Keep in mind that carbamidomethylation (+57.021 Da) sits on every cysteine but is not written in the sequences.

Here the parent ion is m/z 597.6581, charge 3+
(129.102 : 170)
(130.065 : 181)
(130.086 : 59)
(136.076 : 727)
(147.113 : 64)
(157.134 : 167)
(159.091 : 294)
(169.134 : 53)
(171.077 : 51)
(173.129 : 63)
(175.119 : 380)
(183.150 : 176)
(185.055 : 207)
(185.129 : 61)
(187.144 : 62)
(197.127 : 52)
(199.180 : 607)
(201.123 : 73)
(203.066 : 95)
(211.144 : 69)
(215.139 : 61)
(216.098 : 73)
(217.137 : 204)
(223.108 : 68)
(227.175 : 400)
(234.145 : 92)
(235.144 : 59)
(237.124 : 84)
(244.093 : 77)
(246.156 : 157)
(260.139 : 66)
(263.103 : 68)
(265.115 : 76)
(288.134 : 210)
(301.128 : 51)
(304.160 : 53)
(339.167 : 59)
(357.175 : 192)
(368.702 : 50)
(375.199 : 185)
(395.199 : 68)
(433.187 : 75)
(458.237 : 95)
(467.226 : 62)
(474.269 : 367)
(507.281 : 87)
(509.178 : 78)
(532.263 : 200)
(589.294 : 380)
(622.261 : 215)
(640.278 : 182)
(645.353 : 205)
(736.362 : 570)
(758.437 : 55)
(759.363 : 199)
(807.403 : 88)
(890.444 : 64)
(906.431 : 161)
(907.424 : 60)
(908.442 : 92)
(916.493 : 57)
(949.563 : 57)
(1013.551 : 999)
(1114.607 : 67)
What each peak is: y1 at 175.119; y3 at 395.199; y4 at 532.263; y5 at 645.353; y6 at 758.437; y8 at 916.493; y9 at 1013.551; y9²⁺ at 507.281; y10 at 1114.607; b2 at 227.175; a2 at 199.180; internal TPGT at 357.175; imm(Y) at 136.076; imm(W) at 159.091
Proposed sequence: ILYTWTPGTLLHYGR - firm
Calculated monoisotopic mass: 1789.9515 Da
Explained intensity: 42%
Cleavages seen: 9 of 14
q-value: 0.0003
Protein: Synaptojanin-1 (Synj1, Q8CHC4)
Protein positions: 837-851
Order not fixed by the main ion series: Y3-W5, G8-T9, Y13-G14

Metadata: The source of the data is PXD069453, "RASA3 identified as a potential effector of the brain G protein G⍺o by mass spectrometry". The sample was taken from Mus musculus. Experimental condition: material: whole brain lysate immunoprecipitate; treatment: anti-Gαo IP, GDP; dose: 100 µM nucleotide; extract: gel plug in-gel tryptic digest. Digested with trypsin. Spectra were acquired on Q Exactive Plus.